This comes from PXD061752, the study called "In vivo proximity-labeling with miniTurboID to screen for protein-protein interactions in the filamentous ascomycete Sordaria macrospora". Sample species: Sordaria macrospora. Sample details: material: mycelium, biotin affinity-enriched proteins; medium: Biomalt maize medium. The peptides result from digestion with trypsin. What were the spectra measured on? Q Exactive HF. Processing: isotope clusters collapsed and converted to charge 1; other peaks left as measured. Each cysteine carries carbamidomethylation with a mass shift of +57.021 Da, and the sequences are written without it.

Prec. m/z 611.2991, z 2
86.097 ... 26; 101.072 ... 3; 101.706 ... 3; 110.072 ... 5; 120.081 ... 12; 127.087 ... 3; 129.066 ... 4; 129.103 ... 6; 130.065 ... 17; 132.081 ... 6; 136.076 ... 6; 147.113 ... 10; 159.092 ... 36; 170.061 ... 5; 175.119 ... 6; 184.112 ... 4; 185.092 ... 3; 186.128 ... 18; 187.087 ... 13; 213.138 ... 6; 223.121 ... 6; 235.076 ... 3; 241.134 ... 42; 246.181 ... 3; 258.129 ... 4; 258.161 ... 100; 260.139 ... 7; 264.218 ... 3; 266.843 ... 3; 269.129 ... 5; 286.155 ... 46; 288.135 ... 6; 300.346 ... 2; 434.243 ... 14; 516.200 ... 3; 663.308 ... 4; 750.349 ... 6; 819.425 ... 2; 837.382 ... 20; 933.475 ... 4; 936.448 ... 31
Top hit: WVVSSGGDGMVK - 0.99
PTMs: none; Formula: C53H84N14O17S; Monoisotopic mass: 1220.5860 Da; Error: -1.9 ppm; Explained intensity: 54%; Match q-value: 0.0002; Neutral mass: 1220.584 Da; Order not shown by the fragments: W1-V2, G6-D8, G9-M10
Labelled peaks: 258.161 -> a2; 286.155 -> b2; 159.092 -> immonium W; 936.448 -> y10; 837.382 -> y9; 434.243 -> y4; 147.113 -> y1; 750.349 -> y8; 129.103 -> y1-H2O; 663.308 -> y7; 246.181 -> y2